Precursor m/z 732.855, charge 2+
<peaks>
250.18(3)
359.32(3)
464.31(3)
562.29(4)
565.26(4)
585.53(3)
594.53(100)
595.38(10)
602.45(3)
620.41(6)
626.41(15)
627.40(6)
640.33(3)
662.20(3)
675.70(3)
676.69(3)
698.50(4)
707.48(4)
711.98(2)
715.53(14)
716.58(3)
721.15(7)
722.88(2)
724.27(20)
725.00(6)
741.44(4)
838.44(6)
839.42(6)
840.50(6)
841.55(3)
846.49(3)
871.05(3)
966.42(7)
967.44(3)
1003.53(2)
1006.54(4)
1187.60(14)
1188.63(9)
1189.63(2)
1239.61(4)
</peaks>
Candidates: {"NYPSYVDPGTVPR": "99%"}
Mods: none | Formula: C66H97N17O21 | Theoretical neutral mass: 1463.7045 Da | Precursor neutral mass: 1463.695 Da
Annotated peaks: 594.53 (y11^2) | 626.41 (y6) | 1187.60 (y11) | 1188.63 (y11 M+1) | 840.50 (y8) | 839.42 (b7) | 627.40 (y6 M+1) | 741.44 (y7) | 707.48 (b6-NH3) | 841.55 (y8 M+1) | 250.18 (a2) | 1003.53 (y9)

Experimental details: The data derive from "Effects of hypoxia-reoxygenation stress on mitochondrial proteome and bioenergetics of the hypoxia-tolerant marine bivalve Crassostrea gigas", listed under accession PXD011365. Sample species: Magallana gigas. Sample conditions: material: gill mitochondria; extract: phosphoprotein-enriched mitochondrial proteins. Protease for the digest: trypsin. Fragments were measured at unit resolution, so match them within 0.5 m/z.